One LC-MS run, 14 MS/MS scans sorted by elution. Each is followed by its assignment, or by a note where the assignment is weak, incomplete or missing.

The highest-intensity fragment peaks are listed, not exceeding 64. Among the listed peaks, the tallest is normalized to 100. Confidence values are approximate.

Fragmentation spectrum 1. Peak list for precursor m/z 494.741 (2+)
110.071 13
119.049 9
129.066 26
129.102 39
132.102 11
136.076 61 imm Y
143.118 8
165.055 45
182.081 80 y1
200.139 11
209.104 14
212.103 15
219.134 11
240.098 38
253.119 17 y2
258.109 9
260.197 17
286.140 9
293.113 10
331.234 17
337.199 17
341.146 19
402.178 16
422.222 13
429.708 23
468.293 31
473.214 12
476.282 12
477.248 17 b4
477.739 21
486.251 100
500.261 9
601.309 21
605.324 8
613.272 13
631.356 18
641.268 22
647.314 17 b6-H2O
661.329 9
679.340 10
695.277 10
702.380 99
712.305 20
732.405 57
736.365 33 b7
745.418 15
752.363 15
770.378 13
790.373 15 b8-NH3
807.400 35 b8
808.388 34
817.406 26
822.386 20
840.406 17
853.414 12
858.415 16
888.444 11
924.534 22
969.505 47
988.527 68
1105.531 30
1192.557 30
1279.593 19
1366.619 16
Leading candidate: KQYGTSAAY, probability 0.90
Bond coverage: 3 of 8 | From protein: Solute carrier organic anion transporter family member 2A1 (SLCO2A1, Q92959) | Neutral mass: 987.467 Da | Stretches of unproven order: K1-G4, T5-A7
Likely co-fragmented peptide: EQTYHAKL, 2+, precursor 495.26. Ions: 132.102 is y1; 258.109 is b2; 260.197 is y2; 331.234 is y3; 468.293 is y4; 631.356 is y5; 732.405 is y6; 858.415 is b7

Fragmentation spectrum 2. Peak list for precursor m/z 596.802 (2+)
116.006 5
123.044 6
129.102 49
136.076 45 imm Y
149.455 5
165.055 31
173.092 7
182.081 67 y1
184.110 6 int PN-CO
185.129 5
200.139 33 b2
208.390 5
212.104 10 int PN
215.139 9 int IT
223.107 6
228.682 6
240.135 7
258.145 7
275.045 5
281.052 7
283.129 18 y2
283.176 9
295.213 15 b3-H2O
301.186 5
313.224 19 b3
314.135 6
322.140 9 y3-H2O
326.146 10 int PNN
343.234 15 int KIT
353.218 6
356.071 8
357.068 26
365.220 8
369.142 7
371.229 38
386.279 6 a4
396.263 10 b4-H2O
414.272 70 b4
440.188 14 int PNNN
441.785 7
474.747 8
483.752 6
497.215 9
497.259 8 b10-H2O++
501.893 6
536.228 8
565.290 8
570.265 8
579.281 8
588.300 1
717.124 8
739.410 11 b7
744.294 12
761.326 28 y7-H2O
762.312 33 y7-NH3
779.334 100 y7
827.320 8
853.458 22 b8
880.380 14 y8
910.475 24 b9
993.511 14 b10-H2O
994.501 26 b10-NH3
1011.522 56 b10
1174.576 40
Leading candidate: AKITPNNNGTY, probability 0.99
Bond coverage: 7 of 10 | From protein: Cell adhesion molecule CEACAM5 (CEACAM5, P06731) | Neutral mass: 1191.589 Da | Stretches of unproven order: A1-K2, P5-N7

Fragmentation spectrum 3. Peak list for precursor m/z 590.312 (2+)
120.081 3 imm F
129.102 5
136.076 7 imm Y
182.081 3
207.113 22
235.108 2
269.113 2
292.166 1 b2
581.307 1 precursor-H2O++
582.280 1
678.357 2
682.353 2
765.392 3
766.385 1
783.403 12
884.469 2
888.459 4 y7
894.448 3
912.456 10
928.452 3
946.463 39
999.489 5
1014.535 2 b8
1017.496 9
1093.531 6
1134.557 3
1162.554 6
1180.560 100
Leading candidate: YKLDKQHTF, probability 0.60
Neutral mass: 1178.609 Da
Likely co-fragmented peptide: SFYTRKESY, 2+, precursor 590.79. Ions: 182.081 is y1; 235.108 is b2; 269.113 is y2; 682.353 is y5; 783.403 is y6; 912.456 is b7; 946.463 is y7; 999.489 is b8; 1093.531 is y8

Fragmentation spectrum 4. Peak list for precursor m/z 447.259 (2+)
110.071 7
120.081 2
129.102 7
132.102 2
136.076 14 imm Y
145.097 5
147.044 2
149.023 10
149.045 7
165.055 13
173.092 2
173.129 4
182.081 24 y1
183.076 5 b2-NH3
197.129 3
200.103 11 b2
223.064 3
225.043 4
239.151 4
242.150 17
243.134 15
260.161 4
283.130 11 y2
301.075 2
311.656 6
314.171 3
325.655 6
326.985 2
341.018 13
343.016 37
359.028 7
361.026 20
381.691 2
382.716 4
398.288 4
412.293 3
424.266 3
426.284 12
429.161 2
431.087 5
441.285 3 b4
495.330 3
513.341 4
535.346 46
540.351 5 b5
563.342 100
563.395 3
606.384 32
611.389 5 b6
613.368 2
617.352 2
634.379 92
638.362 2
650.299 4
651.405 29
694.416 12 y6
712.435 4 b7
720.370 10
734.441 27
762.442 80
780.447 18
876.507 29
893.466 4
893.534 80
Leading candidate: AQKIVATY, probability 0.90
Bond coverage: 5 of 7 | From protein: Dynein axonemal heavy chain 3 (DNAH3, Q8TD57) | Neutral mass: 892.503 Da | Stretches of unproven order: A1-Q2, K3-I4
Likely co-fragmented peptide: VRGLHAQL, 2+, precursor 447.27. Ions: 132.102 is y1; 260.161 is y2; 426.284 is b4; 563.342 is b5; 634.379 is b6; 638.362 is y6; 762.442 is b7

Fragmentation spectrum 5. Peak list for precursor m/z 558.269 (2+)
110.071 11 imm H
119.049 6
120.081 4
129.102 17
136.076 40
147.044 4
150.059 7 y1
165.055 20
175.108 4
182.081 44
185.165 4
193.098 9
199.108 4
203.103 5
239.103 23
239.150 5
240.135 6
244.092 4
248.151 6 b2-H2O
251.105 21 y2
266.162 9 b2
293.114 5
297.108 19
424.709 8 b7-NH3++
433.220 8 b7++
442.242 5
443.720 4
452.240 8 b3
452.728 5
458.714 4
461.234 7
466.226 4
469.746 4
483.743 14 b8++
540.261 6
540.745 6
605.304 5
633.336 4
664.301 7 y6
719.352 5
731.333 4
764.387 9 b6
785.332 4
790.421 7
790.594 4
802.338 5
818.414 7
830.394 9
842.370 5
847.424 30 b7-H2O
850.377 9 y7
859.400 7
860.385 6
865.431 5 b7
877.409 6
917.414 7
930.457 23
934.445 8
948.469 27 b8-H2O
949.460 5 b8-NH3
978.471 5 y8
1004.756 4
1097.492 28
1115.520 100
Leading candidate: HKWPTNTTM, probability 0.99
Bond coverage: 6 of 8 | From protein: Ras GTPase-activating protein 1 (RASA1, P20936) | Neutral mass: 1114.523 Da | Stretches of unproven order: P4-N6
Likely co-fragmented peptide: GQKQYNVDY, 2+, precursor 557.76. Ions: 182.081 is y1; 297.108 is y2; 442.242 is b4; 605.304 is b5; 719.352 is b6; 818.414 is b7

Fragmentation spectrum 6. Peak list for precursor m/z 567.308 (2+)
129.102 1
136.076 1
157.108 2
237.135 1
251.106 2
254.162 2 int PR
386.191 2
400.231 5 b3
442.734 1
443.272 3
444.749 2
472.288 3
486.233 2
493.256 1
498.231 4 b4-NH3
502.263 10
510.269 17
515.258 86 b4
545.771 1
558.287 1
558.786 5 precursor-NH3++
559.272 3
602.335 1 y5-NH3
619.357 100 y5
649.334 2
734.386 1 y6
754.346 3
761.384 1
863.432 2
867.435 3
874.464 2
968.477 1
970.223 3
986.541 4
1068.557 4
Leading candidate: RKDDPRLSF, probability 0.90
Bond coverage: 2 of 8 | From protein: DNA-dependent protein kinase catalytic subunit (PRKDC, P78527) | Neutral mass: 1132.601 Da | Stretches of unproven order: R1-D3, P5-F9

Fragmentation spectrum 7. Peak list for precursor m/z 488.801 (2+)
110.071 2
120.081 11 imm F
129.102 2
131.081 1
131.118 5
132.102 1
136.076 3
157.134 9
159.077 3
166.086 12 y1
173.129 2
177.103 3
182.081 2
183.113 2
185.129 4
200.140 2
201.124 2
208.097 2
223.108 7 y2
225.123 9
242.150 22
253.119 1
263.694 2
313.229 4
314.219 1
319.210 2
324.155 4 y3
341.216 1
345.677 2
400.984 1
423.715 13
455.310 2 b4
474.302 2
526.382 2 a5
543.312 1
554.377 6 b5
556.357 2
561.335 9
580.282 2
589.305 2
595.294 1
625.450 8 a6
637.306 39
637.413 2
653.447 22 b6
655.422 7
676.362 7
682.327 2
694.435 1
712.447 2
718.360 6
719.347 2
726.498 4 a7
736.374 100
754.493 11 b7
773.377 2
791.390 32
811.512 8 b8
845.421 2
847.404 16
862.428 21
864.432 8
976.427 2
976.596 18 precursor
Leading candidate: RKAVVVTGF, probability 0.99
Bond coverage: 5 of 8 | From protein: Pyroglutamyl-peptidase 1 (PGPEP1, Q9NXJ5) | Neutral mass: 975.587 Da | Stretches of unproven order: R1-V4

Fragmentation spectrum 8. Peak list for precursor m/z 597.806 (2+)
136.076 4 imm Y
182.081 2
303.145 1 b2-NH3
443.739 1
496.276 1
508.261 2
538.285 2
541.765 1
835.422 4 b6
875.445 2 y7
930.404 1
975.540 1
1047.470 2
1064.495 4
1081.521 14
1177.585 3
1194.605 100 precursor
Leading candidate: YRLMRDNNL, probability 0.90
Bond coverage: 2 of 8 | From protein: E3 ubiquitin-protein ligase RLIM (RLIM, Q9NVW2) | Neutral mass: 1193.597 Da | Stretches of unproven order: Y1-R2, L3-D6, N7-L9

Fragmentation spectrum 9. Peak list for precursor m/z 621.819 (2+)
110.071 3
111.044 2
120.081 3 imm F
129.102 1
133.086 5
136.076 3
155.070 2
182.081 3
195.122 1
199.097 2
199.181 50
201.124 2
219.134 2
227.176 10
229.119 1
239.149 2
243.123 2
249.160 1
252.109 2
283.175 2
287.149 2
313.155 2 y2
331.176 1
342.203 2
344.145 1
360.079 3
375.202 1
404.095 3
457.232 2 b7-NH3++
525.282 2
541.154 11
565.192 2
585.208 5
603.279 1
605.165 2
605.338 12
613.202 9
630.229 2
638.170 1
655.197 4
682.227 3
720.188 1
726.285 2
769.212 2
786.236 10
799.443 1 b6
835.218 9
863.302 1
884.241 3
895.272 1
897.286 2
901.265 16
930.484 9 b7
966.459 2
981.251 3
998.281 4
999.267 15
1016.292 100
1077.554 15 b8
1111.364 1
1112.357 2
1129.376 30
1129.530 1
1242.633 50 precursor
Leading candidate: KKREQEMFF, probability 0.80
Neutral mass: 1241.623 Da

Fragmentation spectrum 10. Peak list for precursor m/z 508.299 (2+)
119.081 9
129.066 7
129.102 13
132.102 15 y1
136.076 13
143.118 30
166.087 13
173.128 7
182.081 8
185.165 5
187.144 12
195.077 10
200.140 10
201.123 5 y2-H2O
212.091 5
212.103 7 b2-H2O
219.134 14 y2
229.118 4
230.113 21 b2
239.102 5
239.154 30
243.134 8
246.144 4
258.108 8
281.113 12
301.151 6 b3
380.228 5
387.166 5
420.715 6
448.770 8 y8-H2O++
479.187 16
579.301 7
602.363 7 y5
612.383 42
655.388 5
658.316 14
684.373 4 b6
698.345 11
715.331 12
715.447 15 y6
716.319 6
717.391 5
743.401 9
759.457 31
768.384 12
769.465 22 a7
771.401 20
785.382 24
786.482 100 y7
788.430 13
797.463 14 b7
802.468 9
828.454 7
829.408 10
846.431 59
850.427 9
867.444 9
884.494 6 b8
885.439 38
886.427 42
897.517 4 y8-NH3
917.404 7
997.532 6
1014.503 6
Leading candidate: TQAIRNLSL, probability 0.99
Bond coverage: 6 of 8 | From protein: Multimerin-2 (MMRN2, Q9H8L6) | Neutral mass: 1014.583 Da | Stretches of unproven order: T1-Q2, R5-N6

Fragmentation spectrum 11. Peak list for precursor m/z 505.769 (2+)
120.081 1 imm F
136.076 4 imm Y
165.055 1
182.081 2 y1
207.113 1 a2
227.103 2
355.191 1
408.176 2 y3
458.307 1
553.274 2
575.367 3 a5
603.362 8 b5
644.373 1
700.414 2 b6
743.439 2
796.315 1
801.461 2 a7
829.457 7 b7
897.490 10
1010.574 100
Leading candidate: FSRVIPEY, probability 0.90
Bond coverage: 3 of 7 | From protein: Coatomer subunit delta (ARCN1, P48444) | Neutral mass: 1009.523 Da | Stretches of unproven order: F1-I5

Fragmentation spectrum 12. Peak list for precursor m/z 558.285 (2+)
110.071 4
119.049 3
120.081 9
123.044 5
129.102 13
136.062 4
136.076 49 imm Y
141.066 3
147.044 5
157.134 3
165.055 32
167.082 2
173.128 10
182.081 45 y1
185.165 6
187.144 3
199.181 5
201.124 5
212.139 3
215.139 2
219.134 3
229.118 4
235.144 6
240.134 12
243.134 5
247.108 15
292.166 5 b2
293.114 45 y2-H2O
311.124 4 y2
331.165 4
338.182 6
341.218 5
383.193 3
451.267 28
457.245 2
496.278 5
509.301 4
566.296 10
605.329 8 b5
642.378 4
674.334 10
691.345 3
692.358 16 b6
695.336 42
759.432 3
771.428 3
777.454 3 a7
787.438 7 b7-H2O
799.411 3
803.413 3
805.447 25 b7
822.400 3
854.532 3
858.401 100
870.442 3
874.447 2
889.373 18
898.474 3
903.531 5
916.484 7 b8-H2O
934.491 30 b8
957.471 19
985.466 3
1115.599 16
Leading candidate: YKALESIEY, probability 0.99
Bond coverage: 5 of 8 | From protein: Serine/threonine-protein phosphatase 4 regulatory subunit 3B (PPP4R3B, Q5MIZ7) | Neutral mass: 1114.555 Da | Stretches of unproven order: Y1-K2, A3-E5
Likely co-fragmented peptide: GTVYEDLRY, 2+, precursor 558.27. Ions: 338.182 is y2; 451.267 is y3; 566.296 is y4; 695.336 is y5; 858.401 is y6; 957.471 is y7

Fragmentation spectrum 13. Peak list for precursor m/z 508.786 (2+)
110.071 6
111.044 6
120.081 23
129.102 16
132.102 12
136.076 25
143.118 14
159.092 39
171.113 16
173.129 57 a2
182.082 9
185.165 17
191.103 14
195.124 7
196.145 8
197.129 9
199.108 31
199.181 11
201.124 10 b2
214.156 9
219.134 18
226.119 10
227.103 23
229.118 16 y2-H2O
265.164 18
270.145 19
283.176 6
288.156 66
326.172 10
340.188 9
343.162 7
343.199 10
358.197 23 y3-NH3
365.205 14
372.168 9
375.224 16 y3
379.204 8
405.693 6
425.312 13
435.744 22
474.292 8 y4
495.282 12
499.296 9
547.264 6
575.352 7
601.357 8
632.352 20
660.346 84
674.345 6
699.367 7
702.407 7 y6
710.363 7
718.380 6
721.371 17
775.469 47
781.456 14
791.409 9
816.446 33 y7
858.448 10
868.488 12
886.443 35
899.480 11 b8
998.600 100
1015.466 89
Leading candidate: SLNDLVKEV, probability 0.99
Bond coverage: 5 of 8 | From protein: Syntaxin-19 (STX19, Q8N4C7) | Neutral mass: 1015.557 Da | Stretches of unproven order: S1-L2, D4-L5, K7-E8

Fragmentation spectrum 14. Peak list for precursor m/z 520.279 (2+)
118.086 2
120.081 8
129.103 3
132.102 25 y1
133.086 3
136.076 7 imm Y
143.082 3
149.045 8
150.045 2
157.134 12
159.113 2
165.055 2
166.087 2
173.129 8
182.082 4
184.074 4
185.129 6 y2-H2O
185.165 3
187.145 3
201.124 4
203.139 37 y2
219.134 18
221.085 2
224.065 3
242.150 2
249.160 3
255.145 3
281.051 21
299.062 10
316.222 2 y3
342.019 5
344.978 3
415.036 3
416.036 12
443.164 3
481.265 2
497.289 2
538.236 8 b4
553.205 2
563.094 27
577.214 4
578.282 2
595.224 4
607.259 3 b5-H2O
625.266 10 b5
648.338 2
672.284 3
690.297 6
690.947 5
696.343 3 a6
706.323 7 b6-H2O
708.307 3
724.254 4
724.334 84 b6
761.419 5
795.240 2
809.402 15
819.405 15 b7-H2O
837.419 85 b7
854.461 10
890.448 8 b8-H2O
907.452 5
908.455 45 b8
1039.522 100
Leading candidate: KMYDSVLAL, probability 0.99
Bond coverage: 5 of 8 | From protein: Claudin-7 (CLDN7, O95471) | Neutral mass: 1038.543 Da | Stretches of unproven order: K1-D4

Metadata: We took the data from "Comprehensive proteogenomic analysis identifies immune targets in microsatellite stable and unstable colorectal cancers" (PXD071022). The sample was sourced from Homo sapiens. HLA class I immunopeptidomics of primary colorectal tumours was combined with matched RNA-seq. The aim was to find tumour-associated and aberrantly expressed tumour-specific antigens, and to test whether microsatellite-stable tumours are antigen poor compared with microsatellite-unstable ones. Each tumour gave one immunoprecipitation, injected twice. Recorded for this sample: material: primary tumor tissue (colon); clinical group: colorectal adenocarcinoma; extract: HLA class I peptides (W6/32 immunoprecipitation). The samples were not digested with a protease. Acquired on Orbitrap Ascend.